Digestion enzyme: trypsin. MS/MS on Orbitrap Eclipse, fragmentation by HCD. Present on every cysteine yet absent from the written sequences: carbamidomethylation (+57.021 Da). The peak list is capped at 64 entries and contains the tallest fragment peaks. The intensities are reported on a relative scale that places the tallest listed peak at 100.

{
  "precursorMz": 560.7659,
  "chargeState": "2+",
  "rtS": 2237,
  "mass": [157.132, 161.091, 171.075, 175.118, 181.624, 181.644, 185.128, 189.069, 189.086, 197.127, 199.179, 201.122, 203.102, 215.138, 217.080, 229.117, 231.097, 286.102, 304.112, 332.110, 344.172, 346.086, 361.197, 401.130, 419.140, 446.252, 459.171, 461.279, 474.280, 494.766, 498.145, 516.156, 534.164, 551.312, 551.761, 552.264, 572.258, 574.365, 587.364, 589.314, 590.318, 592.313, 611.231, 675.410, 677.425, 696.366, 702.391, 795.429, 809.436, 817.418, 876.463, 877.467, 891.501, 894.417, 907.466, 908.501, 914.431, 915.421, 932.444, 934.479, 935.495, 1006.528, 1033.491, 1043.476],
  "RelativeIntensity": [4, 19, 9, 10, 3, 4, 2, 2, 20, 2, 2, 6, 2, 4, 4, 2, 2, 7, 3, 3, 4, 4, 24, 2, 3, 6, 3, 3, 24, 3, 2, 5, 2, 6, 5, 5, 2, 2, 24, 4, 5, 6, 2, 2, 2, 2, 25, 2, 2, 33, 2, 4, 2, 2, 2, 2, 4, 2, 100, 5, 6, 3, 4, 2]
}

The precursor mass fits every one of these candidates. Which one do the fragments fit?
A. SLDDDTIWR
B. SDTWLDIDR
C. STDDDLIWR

C

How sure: near certain
Peak annotations:
* 175.118 = y1
* 361.197 = y2
* 474.280 = y3
* 587.364 = y4
* 702.391 = y5
* 817.418 = y6
* 932.444 = y7
* 1033.491 = y8
* 189.086 = b2
* 304.112 = b3
* 419.140 = b4
* 534.164 = b5
* 344.172 = y2-NH3
* 914.431 = y7-H2O
* 915.421 = y7-NH3
* 171.075 = b2-H2O
* 286.102 = b3-H2O
* 401.130 = b4-H2O
* 516.156 = b5-H2O
* 161.091 = a2
* 551.761 = precursor-H2O 2+
* 201.122 = DL-CO internal
* 217.080 = TD internal
* 229.117 = DL internal
* 332.110 = TDD internal
* 346.086 = DDD internal
* 459.171 = DDDL internal
* 552.264 = precursor-H2O 2+ M+1